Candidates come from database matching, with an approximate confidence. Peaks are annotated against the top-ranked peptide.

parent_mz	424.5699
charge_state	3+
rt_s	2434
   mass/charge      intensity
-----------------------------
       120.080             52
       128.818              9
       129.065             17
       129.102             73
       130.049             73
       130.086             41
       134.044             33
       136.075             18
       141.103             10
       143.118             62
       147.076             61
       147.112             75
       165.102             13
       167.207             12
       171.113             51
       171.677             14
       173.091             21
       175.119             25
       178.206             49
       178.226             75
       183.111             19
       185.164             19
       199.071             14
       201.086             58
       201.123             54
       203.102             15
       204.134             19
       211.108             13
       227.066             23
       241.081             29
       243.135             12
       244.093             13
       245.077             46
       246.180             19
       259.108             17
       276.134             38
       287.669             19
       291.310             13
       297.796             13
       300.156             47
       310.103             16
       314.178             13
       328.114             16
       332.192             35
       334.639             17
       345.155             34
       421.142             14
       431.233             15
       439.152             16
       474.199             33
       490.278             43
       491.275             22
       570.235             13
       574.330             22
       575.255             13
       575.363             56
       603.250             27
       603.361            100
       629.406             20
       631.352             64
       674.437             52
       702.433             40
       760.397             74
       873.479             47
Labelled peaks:
147.112: y_1 +K
204.134: y_2 +G
332.192: y_4 +GA
574.330: y_5 +K[+114.0429]
287.669: y_5^2
631.352: y_6 +G
760.397: y_7 +E
873.479: y_8 +L
171.113: b_2 +VA
300.156: b_3 +E
129.102: y_1-H2O
130.086: y_1-NH3
143.118: a_2
Top hit: VAEVLEGK[+114.0429]GAGK
How sure: near certain, 99%
Mods: a diglycine remnant of ubiquitin on K8 | Elemental formula: C54H94N16O19 | Theoretical neutral mass: 1270.6881 Da | Precursor mass error: -0.2 ppm | Cleavages seen: 9 of 11 | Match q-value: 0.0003 | Protein: Alanyl-tRNA editing protein Aarsd1 (AARSD1, Q9BTE6) | Observed mass: 1270.688 Da | Residues the ladder does not order: V1-A2, G9-A10

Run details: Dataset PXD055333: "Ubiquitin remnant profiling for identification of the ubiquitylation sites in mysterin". Sample species: Homo sapiens. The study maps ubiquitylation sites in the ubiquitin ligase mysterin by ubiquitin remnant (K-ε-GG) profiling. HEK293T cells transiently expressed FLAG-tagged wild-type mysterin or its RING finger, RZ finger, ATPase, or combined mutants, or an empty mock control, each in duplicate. Sample conditions: strain: HEK293T; material: cells; genotype: mysterin wild type overexpression; extract: K-ε-GG ubiquitin remnant peptide enrichment. Protease for the digest: trypsin. Precursors were fragmented using HCD; instrument: Orbitrap Fusion Lumos.